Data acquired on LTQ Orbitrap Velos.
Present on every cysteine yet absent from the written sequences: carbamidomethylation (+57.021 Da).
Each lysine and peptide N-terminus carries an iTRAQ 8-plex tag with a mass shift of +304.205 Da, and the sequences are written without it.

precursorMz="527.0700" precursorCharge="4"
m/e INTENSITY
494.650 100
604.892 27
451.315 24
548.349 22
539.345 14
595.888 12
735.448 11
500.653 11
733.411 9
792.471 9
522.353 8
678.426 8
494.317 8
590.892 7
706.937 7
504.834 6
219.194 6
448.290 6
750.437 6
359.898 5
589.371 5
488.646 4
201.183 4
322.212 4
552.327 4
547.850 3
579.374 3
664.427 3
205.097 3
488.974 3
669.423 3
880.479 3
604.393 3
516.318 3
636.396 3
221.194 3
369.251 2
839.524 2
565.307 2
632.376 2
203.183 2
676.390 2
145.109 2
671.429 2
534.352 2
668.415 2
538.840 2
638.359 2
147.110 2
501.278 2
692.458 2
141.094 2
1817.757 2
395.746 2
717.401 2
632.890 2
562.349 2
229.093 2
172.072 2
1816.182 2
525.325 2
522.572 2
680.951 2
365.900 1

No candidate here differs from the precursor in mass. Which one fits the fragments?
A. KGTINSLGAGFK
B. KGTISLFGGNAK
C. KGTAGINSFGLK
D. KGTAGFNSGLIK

Candidate B, KGTISLFGGNAK. The b and y ions that match come to 4 for A, 12 for B, 4 for C and 3 for D.

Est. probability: 0.99
Assignments: 172.072 = internal GN | 205.097 = internal FG | 229.093 = internal GGN | 448.290 = b3++ | 451.315 = y1 | 504.834 = b4++ | 522.353 = y2 | 522.572 = precursor-H2O++++ | 539.345 = b5-H2O++ | 548.349 = b5++ | 595.888 = b6-H2O++ | 604.892 = b6++ | 636.396 = y3 | 669.423 = b7-H2O++ | 676.390 = y4-NH3 | 678.426 = b7++ | 706.937 = b8++ | 733.411 = y5-NH3 | 735.448 = b9++ | 750.437 = y5 | 792.471 = b10++ | 880.479 = y6-NH3